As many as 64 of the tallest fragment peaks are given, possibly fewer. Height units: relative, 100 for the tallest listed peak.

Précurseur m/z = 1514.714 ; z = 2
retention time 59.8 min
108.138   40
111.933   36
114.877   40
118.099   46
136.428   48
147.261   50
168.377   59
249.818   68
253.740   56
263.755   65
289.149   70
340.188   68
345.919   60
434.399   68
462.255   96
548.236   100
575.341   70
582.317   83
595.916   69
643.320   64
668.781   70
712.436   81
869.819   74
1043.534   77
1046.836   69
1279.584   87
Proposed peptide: AM[Oxidation]TLDLPELELLC[Carbamidomethyl]AYNNEM[Oxidation]AELDLSK, 0.60
Measured neutral mass: 3027.413 Da
Assignments: {"340.188": "int. LPE", "462.255": "y4", "548.236": "b5", "575.341": "y5", "582.317": "int. PELEL", "643.320": "b6-H2O", "1279.584": "y11"}

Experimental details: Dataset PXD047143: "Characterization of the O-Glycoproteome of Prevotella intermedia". The sample analysed here came from Prevotella intermedia ATCC 25611 = DSM 20706. The sample: strain: ATCC 25611. The peptides come from proteins digested with trypsin. What were the spectra measured on? Orbitrap Fusion Lumos.